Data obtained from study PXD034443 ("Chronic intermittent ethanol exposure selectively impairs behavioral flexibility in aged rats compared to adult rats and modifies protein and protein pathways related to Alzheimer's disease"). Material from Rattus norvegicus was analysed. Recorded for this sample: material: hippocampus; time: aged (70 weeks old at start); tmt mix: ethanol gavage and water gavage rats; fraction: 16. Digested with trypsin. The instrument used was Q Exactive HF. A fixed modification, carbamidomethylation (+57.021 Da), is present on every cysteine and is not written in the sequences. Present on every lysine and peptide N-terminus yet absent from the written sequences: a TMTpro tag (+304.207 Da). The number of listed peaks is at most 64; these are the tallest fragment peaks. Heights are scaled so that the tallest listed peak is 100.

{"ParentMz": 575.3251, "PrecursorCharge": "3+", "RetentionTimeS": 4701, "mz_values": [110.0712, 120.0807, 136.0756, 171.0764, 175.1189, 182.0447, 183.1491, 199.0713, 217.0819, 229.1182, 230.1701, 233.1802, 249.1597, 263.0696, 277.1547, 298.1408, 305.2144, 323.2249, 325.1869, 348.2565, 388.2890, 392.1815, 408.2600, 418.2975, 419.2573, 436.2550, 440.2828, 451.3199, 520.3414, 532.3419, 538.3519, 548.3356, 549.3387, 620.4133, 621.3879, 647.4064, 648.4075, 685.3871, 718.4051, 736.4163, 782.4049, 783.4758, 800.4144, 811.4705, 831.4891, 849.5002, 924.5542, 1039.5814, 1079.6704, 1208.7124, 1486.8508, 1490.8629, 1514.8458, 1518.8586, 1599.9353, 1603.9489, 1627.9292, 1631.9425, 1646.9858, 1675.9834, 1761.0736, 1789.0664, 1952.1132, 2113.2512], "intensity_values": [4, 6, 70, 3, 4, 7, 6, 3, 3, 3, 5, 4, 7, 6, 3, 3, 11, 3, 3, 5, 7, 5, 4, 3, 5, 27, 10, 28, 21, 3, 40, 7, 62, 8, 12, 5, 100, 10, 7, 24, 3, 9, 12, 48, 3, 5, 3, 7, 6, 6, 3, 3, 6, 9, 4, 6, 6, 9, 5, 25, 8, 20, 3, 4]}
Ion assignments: y1 451.3199; y2 538.3519; y3 685.3871; y4 800.4144; b1 436.2550; b2 549.3387; b3 648.4075; b4 811.4705; b5 924.5542; b6 1039.5814; y2-18 520.3414; y3-64 621.3879; y4-64 736.4163; y4-18 782.4049; y5-64 849.5002; a1 408.2600; a3 620.4133; a4 783.4758; internal-LD 229.1182; internal-YL-28 249.1597; internal-DM[Oxidation] 263.0696; internal-YL 277.1547; internal-YLD 392.1815; imm Y 136.0756; tag ion 305.2144
Sequence: MLVYLDM[Oxidation]SK [99%]
PTMs: oxidation on M7; Calculated mass: 1722.9545 Da; Mass error: -0.6 ppm; Intensity explained: 69%; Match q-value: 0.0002; Observed mass: 1722.953 Da; Residues whose order the peaks leave open: none